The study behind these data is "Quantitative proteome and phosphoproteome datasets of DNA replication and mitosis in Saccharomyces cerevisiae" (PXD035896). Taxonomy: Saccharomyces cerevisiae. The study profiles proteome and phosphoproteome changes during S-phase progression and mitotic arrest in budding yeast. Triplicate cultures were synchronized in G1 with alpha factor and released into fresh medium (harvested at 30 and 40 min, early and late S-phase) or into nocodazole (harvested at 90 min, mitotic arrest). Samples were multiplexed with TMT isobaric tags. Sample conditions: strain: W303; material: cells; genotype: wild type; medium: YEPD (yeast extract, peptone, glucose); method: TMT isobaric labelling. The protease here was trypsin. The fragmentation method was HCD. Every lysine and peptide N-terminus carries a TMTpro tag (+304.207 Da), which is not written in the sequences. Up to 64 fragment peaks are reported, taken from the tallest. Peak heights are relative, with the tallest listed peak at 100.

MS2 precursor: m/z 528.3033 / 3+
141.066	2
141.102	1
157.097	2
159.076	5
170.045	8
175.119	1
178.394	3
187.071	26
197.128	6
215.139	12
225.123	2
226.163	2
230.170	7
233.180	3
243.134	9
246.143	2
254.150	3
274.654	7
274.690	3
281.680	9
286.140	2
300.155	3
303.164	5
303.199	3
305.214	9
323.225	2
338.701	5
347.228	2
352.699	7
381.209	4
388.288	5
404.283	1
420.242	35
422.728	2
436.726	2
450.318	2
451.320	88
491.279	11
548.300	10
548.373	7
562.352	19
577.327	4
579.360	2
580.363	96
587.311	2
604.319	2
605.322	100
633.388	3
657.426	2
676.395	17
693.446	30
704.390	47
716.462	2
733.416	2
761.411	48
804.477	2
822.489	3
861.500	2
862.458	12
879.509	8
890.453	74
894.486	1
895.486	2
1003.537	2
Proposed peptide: N[Deamidated]AGGVGELEK
ID confidence: 99%
Chemical formula: C56[13C]14H117N13[15N]4O23
Theoretical neutral mass: 1581.8859 Da
Share of listed intensity explained: 87%
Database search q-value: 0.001
Source protein: V-type proton ATPase subunit G (VMA10, P48836)
Taxon: Saccharomyces cerevisiae
Precursor neutral mass: 1581.888 Da
Order not shown by the fragments: none
Peak annotations: 451.320 = y1, 226.163 = y1^2, 580.363 = y2, 693.446 = y3, 347.228 = y3^2, 822.489 = y4, 879.509 = y5, 420.242 = b1, 491.279 = b2, 548.300 = b3, 605.322 = b4, 704.390 = b5, 761.411 = b6, 890.453 = b7, 1003.537 = b8, 562.352 = y2-H2O, 281.680 = y2-H2O^2, 804.477 = y4-H2O, 861.500 = y5-H2O, 587.311 = b4-H2O, 577.327 = a4, 676.395 = a5, 733.416 = a6, 862.458 = a7, 157.097 = int. GV, 159.076 = int. GE-CO, 187.071 = int. GE, 215.139 = int. EL-CO, 225.123 = int. EL-H2O, 243.134 = int. EL, 286.140 = int. VGE, 300.155 = int. GEL, 305.214 = tag ion